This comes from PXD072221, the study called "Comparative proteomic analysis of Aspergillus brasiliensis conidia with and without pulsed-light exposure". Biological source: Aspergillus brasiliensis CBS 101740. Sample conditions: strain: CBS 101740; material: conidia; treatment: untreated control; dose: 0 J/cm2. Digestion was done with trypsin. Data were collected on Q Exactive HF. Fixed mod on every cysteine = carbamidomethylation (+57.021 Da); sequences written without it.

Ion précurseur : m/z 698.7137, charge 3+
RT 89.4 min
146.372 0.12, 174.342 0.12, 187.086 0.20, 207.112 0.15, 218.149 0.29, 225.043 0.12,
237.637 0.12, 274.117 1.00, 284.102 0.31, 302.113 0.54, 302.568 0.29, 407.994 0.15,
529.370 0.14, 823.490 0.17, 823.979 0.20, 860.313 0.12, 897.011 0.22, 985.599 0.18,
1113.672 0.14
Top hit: DWFSFAVQKLDEVVVIAK [0.90]
Modifications: none; Formula: C100H152N22O27; Calculated mass: 2093.1197 Da; Intensity explained: 58%; From protein: 5-methyltetrahydropteroyltriglutamate--homocysteine S-methyltransferase (ASPBRDRAFT_31046, A0A1L9UI03); Protein positions: 358-375; Organism: Aspergillus brasiliensis; Observed mass: 2093.119 Da; Stretches of unproven order: D1-W2, F3-K9, L10-V13, V14-I16, A17-K18
Assignments:
274.12  a2
302.11  b2
284.10  b2-H2O
218.15  y2
897.01  y16^2
985.60  y9
529.37  y5